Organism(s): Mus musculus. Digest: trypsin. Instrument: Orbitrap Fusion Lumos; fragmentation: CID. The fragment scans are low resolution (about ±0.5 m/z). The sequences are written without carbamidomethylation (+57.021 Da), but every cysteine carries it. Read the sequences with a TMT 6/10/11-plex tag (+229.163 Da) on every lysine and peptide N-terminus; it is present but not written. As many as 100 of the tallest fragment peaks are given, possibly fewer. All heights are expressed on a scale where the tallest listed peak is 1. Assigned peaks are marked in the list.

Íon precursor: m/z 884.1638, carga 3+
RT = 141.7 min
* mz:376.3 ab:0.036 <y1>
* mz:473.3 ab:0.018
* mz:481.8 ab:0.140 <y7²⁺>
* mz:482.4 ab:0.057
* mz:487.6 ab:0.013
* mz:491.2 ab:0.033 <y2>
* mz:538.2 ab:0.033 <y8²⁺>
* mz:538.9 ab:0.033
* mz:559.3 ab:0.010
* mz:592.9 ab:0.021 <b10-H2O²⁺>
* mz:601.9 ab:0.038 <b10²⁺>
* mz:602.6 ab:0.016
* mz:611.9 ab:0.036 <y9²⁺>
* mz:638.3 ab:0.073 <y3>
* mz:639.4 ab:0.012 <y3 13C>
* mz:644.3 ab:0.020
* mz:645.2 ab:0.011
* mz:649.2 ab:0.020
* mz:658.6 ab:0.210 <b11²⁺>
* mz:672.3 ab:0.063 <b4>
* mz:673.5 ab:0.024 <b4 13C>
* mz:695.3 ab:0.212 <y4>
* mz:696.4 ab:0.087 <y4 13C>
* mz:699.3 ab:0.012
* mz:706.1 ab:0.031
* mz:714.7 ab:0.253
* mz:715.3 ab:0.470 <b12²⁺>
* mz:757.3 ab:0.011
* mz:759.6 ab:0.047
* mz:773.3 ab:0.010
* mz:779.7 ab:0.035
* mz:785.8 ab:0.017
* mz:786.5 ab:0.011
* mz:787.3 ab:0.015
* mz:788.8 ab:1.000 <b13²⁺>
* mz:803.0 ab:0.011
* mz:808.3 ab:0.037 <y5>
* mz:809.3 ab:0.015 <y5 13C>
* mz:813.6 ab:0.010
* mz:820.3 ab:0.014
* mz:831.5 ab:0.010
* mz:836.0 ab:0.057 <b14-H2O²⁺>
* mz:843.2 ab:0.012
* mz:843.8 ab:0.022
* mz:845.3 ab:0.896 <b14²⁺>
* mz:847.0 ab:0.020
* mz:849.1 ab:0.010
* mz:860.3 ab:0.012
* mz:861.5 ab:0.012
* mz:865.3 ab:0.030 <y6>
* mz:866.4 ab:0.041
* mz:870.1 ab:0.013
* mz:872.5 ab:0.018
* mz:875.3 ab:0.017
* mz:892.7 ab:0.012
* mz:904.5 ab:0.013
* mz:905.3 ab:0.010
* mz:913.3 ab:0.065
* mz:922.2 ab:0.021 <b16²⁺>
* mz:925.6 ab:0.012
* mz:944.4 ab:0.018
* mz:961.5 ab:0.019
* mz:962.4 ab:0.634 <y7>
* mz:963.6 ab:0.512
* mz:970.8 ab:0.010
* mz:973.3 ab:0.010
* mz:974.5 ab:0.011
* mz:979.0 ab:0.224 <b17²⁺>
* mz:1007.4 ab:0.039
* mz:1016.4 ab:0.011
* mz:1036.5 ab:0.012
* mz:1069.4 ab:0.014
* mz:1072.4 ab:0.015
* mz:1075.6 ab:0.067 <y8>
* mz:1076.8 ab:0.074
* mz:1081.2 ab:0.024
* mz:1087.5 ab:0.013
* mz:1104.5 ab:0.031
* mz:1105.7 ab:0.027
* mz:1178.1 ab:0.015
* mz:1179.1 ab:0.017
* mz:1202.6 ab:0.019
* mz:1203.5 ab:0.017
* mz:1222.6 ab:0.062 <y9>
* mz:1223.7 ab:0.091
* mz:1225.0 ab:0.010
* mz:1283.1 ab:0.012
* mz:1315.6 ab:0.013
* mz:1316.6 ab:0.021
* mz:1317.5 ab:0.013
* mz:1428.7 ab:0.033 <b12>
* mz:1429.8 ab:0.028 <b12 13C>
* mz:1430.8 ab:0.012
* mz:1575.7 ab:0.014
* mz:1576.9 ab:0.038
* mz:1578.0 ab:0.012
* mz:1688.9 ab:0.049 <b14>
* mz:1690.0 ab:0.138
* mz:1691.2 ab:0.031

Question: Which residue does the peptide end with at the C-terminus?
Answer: Lysine [K].

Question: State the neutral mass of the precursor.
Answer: Applying (m/z − 1.00728) × 3 yields 2649.470 Da.

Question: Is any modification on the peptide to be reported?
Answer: None to report.

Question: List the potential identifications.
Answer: EEALSTGGLDLIFLPGLGFDK (0.99)